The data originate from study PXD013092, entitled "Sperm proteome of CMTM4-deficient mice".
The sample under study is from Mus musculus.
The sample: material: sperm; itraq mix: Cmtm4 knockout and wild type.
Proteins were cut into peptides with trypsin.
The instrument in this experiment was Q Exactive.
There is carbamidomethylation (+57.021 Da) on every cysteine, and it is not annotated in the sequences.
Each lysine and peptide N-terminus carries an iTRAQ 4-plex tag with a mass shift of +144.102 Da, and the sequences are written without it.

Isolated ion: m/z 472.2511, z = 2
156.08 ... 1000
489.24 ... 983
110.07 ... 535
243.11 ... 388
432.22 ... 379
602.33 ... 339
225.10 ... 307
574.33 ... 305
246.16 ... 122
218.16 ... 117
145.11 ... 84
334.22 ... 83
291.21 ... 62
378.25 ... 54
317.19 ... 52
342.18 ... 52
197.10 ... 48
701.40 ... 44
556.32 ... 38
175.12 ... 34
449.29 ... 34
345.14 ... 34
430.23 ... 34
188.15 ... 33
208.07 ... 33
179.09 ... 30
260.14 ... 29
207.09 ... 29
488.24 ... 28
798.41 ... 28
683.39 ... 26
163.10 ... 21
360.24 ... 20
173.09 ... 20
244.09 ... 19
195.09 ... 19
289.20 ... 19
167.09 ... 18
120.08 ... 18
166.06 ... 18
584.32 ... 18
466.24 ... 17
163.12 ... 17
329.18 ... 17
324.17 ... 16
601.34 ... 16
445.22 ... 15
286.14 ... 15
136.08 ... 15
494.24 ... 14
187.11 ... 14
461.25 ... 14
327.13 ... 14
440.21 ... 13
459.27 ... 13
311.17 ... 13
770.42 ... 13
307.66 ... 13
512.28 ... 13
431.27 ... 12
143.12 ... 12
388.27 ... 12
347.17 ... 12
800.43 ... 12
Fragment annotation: 156.08: y1, 243.11: y2, 342.18: y3, 512.28: y5, 246.16: b1, 317.19: b2, 432.22: b3, 489.24: b4, 602.33: b5, 701.40: b6, 225.10: y2-H2O, 324.17: y3-H2O, 584.32: b5-H2O, 683.39: b6-H2O, 770.42: b7-H2O, 218.16: a1, 289.20: a2, 461.25: a4, 574.33: a5, 187.11: VS internal, 244.09: ADG internal, 286.14: DGI internal, 110.07: H immonium, 145.11: intact tag
Match: TADGIVSH, 0.99
Modified residues: only the fixed ones
Chemical formula: C37[13C]3H66N11[15N]O14
Matched intensity: 83%
Backbone bonds with an ion: 7 of 7
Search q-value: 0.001
Protein: Protein disulfide-isomerase A3 (Pdia3, P27773)
Measured neutral mass: 942.488 Da
Specificity: one end was not made by the enzyme
Residues whose order the peaks leave open: none